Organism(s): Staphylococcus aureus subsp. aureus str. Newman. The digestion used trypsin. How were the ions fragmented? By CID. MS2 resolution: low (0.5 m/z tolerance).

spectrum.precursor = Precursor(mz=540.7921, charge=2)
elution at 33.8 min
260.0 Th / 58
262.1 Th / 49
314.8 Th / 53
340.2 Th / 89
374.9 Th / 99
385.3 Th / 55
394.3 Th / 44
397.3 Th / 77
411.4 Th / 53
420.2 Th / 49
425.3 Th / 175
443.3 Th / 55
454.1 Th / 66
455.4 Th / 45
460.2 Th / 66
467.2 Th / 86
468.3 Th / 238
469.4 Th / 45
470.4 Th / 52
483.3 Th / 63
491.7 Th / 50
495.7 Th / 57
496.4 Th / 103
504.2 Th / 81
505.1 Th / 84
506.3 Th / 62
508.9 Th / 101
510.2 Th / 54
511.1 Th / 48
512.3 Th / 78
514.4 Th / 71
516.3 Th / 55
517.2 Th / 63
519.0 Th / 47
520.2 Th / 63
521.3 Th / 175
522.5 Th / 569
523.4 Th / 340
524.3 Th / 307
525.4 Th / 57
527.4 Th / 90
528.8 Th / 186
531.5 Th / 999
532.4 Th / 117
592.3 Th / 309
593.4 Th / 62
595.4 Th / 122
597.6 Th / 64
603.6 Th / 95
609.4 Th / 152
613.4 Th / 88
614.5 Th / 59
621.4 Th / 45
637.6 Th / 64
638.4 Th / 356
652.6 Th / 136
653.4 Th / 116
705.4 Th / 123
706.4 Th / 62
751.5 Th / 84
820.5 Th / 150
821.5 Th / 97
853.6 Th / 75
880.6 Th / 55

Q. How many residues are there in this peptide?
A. 11 residues in total.

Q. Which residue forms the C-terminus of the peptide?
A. K = lysine.

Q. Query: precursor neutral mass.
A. A neutral mass of 1079.570 Da follows from (m/z − 1.00728) × 2.

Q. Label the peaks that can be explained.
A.
* 340.2 = y3
* 411.4 = y4
* 468.3 = y5
* 638.4 = y7
* 751.5 = y8
* 880.6 = y9
* 443.3 = b4
* 613.4 = b6
* 394.3 = y4-NH3
* 621.4 = y7-NH3
* 425.3 = b4-H2O
* 595.4 = b6-H2O
* 531.5 = prec-H2O++
* 469.4 = y5 isotope

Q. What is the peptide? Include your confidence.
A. EAEIVAGAGQK(+8.01)
Estimated confidence: 0.99

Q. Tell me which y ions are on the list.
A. y3, y4, y5, y7, y8 and y9.